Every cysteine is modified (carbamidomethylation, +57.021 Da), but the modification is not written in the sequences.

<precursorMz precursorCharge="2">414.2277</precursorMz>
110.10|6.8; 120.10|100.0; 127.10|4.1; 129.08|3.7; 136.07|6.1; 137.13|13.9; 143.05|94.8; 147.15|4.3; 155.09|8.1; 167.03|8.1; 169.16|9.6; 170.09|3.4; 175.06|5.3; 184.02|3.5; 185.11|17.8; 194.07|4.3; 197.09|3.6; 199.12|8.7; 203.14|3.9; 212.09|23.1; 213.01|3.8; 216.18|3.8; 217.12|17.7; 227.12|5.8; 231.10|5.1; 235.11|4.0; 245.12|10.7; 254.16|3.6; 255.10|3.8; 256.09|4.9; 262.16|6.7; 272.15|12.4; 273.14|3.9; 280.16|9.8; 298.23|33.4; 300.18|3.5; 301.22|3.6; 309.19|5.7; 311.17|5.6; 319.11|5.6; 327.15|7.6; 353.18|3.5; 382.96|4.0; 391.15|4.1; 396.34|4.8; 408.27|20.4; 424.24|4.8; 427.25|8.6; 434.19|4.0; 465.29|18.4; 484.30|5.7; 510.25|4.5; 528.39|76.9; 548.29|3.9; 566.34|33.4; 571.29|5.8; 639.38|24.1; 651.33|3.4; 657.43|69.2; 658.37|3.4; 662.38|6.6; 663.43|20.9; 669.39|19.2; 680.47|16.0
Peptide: FNTGPVGK[+8.0142]
Confidence: confident, 99%
Chemical formula: C31[13C]6H58N8[15N]2O11
Intensity explained: 22%
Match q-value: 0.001
Observed mass: 826.441 Da
Peak annotations: y_6+ (566.34); y_2+ (212.09); y_7-NH3+ (663.43); y_4+ (408.27); y_5+ (465.29); y_7+ (680.47); y_1-H2O+ (137.13); b_2-NH3+ (245.12); y_1+ (155.09); b_2+ (262.16); y_7-H2O+ (662.38); y_3+ (311.17); y_6-H2O+ (548.29)

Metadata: Sample organism: Homo sapiens. Sample details: strain: HEK293 Flp-In T-REx; material: whole cell lysate; medium: SILAC DMEM high glucose with 10% dialyzed FBS; time: 72 h after siRNA transfection; silac mix: TRABD siRNA versus non-targeting siRNA. Proteins were cut into peptides with trypsin. Which instrument and fragmentation? Orbitrap Ascend and HCD. The fragment scans are low resolution (about ±0.5 m/z).